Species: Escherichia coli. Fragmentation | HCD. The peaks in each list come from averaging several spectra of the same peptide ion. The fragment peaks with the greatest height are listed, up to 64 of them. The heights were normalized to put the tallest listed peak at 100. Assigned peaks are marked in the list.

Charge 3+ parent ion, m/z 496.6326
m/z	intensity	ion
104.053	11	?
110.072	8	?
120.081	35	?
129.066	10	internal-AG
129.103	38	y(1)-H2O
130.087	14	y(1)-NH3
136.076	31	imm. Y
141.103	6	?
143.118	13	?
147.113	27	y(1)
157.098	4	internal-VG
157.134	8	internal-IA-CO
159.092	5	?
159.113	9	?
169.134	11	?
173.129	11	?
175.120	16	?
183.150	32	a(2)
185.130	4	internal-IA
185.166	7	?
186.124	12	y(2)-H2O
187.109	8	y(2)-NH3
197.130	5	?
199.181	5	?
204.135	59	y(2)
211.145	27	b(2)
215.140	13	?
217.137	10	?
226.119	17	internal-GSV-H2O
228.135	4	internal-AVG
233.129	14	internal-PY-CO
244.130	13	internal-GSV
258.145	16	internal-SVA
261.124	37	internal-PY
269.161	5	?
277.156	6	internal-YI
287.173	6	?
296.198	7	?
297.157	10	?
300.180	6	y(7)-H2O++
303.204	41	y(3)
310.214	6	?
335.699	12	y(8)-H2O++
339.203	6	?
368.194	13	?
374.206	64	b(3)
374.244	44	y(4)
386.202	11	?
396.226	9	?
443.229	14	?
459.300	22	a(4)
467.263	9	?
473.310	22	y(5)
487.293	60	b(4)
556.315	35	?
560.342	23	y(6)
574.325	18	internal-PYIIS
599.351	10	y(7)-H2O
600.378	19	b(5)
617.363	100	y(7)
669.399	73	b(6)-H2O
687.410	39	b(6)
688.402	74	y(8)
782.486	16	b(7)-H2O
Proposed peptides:
  IPYIISIAGSVAVGK (0.98)
Modified residues: none
Calculated mass: 1486.8759 Da
Bond coverage: 13 of 14
From protein: Pantothenate kinase (coaA, P0A6I3)
Taxon: Escherichia coli
Order not fixed by the main ion series: I1-P2